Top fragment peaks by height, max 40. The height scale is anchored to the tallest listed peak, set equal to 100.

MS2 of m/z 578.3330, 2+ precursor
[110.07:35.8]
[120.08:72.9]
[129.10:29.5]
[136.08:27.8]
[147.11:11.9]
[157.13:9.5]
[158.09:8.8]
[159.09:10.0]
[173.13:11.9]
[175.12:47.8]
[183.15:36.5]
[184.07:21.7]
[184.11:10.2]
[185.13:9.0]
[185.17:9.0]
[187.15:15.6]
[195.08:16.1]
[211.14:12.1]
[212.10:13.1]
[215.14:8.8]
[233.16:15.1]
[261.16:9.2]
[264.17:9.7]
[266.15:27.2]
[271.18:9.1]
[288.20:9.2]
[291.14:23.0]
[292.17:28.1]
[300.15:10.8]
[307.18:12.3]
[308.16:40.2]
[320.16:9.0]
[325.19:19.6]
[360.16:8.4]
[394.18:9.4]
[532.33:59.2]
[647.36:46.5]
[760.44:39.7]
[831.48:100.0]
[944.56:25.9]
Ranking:
#1 NPIALDMIIR - 99%
Chemical formula: C51H90N14O14S | Explained intensity: 59% | Precursor neutral mass: 1154.651 Da
Annotated peaks: y1 = 175.12, y2 = 288.20, y4 = 532.33, y5 = 647.36, y6 = 760.44, y7 = 831.48, y8 = 944.56, b2 = 212.10, b3 = 325.19, y1-NH3 = 158.09, y2-NH3 = 271.18, b2-NH3 = 195.08, b3-H2O = 307.18, b3-NH3 = 308.16, a2 = 184.11, int IA-CO = 157.13, int PI-CO = 183.15, int IA = 185.13, int PI = 211.14, int ALD = 300.15, int LDM = 360.16

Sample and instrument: Sample species: Neurospora crassa. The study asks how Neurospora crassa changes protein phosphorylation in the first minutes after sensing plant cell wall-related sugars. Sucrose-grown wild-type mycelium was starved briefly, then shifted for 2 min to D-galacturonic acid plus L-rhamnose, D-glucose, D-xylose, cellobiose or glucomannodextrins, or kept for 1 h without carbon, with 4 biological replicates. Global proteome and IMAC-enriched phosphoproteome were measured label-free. Sample details: strain: FGSC 2489; genotype: wild type; medium: Vogel's salts, pre-grown on 2% sucrose; treatment: D-xylose; dose: 2 mM; time: 2 minute. Digestion enzyme: trypsin. Acquisition instrument: Q Exactive.